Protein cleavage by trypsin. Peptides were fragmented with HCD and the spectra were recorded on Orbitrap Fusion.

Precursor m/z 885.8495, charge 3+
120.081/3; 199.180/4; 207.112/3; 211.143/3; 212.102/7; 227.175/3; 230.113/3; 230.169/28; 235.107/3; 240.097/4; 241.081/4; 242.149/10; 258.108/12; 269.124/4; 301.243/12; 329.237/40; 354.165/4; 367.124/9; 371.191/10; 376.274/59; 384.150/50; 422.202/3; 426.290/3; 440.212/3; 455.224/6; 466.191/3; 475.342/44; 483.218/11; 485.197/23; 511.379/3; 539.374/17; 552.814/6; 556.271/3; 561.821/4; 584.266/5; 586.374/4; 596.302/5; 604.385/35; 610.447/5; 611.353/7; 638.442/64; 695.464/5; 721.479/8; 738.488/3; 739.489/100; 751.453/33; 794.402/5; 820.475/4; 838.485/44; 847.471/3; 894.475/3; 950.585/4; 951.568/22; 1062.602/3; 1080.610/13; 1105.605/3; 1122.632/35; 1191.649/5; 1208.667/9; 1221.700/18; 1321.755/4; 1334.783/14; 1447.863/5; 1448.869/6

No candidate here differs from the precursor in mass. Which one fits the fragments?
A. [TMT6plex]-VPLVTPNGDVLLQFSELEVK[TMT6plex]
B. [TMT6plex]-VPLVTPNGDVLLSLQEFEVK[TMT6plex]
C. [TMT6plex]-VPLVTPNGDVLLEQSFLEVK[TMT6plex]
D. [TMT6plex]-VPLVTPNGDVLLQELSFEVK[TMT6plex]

D

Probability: 99%
Annotation:
ion	m/z
y1+ +K[TMT6plex]	376.274
y2+ +V	475.342
y3+ +E	604.385
y4+ +F	751.453
y5+ +S	838.485
y6+ +L	951.568
y7+ +E	1080.610
y8+ +Q	1208.667
y9+ +L	1321.755
b1+ +[TMT6plex]-V	329.237
b2+ +P	426.290
b3+ +L	539.374
b4+ +V	638.442
b5+ +T	739.489
b7+ +PN	950.585
b9+ +GD	1122.632
b10+ +V	1221.700
b11+ +L	1334.783
b12+ +L	1447.863
y3-H2O+	586.374
y5-H2O+	820.475
y7-H2O+	1062.602
y8-NH3+	1191.649
b5-H2O+	721.479
b9-NH3+	1105.605
a1+	301.243
a3+	511.379
a4+	610.447
internal LL-CO	199.180
internal SF-CO	207.112
internal PL	211.143
internal PN	212.102
internal LL	227.175
internal QE-CO	230.113
internal SF	235.107
internal QE-H2O	240.097
internal LQ	242.149
internal QE	258.108
internal PNG	269.124
internal LQE	371.191
internal PNGD	384.150
internal PNGDV	483.218
internal PNGDVL	596.302
Imm-F	120.081
whole tag	230.169
b12+ 13C	1448.869